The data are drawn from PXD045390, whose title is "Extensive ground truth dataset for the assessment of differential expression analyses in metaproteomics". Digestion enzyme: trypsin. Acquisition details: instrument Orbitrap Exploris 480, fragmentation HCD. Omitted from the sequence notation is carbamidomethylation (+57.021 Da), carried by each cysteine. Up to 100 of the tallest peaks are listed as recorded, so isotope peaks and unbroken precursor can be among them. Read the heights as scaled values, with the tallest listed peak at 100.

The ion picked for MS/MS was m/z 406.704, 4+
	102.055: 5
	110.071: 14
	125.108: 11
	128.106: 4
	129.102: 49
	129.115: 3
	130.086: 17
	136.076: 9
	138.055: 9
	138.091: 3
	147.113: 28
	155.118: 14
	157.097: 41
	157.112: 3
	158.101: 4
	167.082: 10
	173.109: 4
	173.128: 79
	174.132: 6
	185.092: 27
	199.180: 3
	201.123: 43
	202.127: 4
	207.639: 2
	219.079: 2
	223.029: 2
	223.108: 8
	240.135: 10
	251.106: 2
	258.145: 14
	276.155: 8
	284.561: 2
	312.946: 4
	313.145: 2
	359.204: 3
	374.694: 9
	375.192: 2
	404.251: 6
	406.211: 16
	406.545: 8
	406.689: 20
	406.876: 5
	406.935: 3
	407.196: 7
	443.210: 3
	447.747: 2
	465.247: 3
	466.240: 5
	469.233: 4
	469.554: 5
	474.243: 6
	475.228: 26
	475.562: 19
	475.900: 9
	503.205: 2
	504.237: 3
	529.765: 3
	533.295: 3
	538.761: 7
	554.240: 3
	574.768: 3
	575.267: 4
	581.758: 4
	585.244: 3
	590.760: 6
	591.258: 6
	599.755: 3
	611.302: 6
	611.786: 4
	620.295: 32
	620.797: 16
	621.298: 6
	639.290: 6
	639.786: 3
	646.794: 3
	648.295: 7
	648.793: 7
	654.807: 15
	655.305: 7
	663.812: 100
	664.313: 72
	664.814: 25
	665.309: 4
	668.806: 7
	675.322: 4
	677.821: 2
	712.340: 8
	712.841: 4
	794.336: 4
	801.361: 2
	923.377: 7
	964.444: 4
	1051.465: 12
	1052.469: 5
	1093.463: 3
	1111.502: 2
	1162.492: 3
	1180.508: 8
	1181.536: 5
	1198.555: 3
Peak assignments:
102.06	imm(E)
129.10	y1-H2O+
129.12	imm(R)
130.09	y1-NH3+
136.08	imm(Y)
147.11	y1+
157.10	internal-SP-CO
158.10	internal-SP-CO M+1
167.08	internal-SP-H2O
173.13	a2+
174.13	a2+ M+1
185.09	internal-SP
201.12	b2+
202.13	b2+ M+1
258.15	y2-H2O+
276.16	y2+
404.25	y3+
474.24	y7++
475.23	y11+++
475.56	y11+++ M+1
475.90	y11+++ M+2
504.24	y12+++
529.77	y8-H2O++
533.30	y4+
538.76	y8++
611.79	y9-NH3++
620.30	y9++
620.80	y9++ M+1
621.30	y9++ M+2
654.81	y10-H2O++
655.31	y10-H2O++ M+1
663.81	y10++
664.31	y10++ M+1
664.81	y10++ M+2
712.34	y11++
712.84	y11++ M+1
Candidate peptides:
#1 LSPSYEREEEKEK - almost certain
PTMs: none
Calculated mass: 1622.7788 Da
Intensity explained: 68%
Bonds covered: 10 of 12
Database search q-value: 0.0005
Observed mass: 1622.787 Da